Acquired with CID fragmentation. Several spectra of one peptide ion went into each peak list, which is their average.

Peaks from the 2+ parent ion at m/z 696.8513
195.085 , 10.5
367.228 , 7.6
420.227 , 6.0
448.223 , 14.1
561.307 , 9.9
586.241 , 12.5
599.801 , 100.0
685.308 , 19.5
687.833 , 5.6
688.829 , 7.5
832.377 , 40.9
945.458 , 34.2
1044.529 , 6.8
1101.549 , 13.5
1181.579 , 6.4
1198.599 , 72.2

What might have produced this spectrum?
1) GHPGVLFVC[Carbamidomethyl]NHR (prob. 99%)

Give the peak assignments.
195.085 [b(2)] | 367.228 [internal PGVL] | 420.227 [a(5)] | 448.223 [b(5)] | 561.307 [b(6)] | 586.241 [y(4)] | 599.801 [y(10)^2+] | 685.308 [y(5)] | 687.833 [prec-H2O^2+] | 832.377 [y(6)] | 945.458 [y(7)] | 1044.529 [y(8)] | 1101.549 [y(9)] | 1181.579 [y(10)-NH3] | 1198.599 [y(10)]

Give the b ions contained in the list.
b2, b5 and b6.

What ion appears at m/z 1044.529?
The identity of the m/z 1044.529 peak is y(8): the last 8 residues (VLFVCNHR), charge 1+.

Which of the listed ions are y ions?
y4, y5, y6, y7, y8, y9 and y10.

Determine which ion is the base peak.
The peak at m/z 599.801 is assigned to y(10)^2+, which represents the last 10 residues (PGVLFVCNHR), charge 2+.